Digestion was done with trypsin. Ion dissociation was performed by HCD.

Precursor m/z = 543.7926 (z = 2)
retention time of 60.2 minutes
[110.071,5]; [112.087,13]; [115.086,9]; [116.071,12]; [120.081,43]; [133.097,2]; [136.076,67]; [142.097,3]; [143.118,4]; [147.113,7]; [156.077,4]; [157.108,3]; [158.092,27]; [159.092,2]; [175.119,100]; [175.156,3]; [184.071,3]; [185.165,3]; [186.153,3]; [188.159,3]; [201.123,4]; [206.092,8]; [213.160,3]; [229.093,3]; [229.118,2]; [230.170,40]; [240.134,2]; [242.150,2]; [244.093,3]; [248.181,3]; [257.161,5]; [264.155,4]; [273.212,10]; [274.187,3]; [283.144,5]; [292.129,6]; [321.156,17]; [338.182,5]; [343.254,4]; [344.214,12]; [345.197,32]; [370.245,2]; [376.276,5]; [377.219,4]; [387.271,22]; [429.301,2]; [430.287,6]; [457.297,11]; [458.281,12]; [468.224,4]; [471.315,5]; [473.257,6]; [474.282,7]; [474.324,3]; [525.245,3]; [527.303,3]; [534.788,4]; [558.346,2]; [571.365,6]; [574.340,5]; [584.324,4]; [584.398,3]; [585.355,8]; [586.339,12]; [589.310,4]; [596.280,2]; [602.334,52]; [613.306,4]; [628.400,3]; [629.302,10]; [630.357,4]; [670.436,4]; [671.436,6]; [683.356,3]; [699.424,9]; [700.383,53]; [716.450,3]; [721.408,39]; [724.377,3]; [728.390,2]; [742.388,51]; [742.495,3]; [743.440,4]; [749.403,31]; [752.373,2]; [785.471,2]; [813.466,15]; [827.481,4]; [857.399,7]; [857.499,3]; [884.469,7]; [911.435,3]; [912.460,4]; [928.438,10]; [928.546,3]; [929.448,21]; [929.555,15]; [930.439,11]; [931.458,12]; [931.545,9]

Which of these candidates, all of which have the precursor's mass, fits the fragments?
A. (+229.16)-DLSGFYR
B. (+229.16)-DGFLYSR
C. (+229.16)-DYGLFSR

Choose A, (+229.16)-DLSGFYR.

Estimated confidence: 0.95
Interpreted peaks: 175.119 y1; 136.076 immonium Y; 602.334 b4; 742.388 y6; 120.081 immonium F; 230.170 cleaved tag; 721.408 a5; 345.197 b1; 749.403 b5; 158.092 y1-NH3; 321.156 y2-NH3; 112.087 immonium R-NH3; 458.281 b2; 629.302 y5; 884.469 a6; 430.287 a2; 292.129 internal-SGF; 574.340 a4; 338.182 y2; 534.788 precursor-H2O(2+); 912.460 b6; 584.324 b4-H2O; 468.224 y3-NH3; 201.123 internal-LS; 157.108 y1-H2O; 527.303 b3-H2O; 525.245 y4-NH3; 724.377 y6-H2O